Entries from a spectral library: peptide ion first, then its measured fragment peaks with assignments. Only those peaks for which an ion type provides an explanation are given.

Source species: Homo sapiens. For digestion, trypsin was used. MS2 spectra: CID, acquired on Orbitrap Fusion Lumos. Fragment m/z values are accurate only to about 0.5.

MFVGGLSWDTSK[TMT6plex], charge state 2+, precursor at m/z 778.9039
251.11=88 <a2>, 376.26=387 <y1>, 377.21=85 <y1 isotope>, 378.21=125 <b3>, 435.25=88 <b4>, 463.31=450 <y2>, 464.30=149 <y2 isotope>, 564.36=428 <y3>
565.44=213 <y3 isotope>, 577.34=259 <a6>, 605.27=283 <b6>, 640.17=999 <y10++>, 664.33=95 <a7>, 674.34=167 <b7-H2O>, 679.37=703 <y4>, 692.38=224 <b7>
865.46=601 <y5>, 878.36=92 <b8>, 934.46=94 <y6-H2O>, 935.45=168 <y6-NH3>, 952.48=946 <y6>, 993.40=85 <b9>, 1065.52=136 <y7>, 1077.49=89 <b10-NH3>
1122.48=150 <y8>, 1179.56=217 <y9>, 1181.47=96 <b11>
How sure: 0.99

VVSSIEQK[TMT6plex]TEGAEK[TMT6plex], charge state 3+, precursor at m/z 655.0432
376.27=190 <y1>, 377.22=66 <y1 isotope>, 486.36=64 <b5>, 505.29=259 <y2>, 506.34=113 <y2 isotope>, 551.12=314 <b8++>, 576.34=134 <y3>, 583.29=721 <y12-H2O+++ or y12-NH3+++>
589.33=284 <y12+++>, 633.37=999 <y4>, 730.36=244 <b12++ or y9-H2O++>, 762.44=142 <y5>, 763.42=79 <y5 isotope>, 863.43=147 <y6>
How sure: 0.99

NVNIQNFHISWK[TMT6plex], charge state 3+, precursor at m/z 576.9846
186.09=54 <a2>, 214.14=53 <b2>, 328.13=22 <b3>, 376.25=61 <y1>, 441.23=40 <b4>, 450.34=32 <y5++>, 506.01=32 <y10+++>, 523.79=26 <y6++>
539.06=39 <y11+++>, 562.31=21 <y2>, 571.09=21 <p-H2O+++>, 644.96=178 <y8++>, 649.39=40 <y3>, 701.47=129 <y9++>, 758.50=999 <y10++>, 762.47=11 <y4>
813.48=88 <b7-NH3>
How sure: 0.99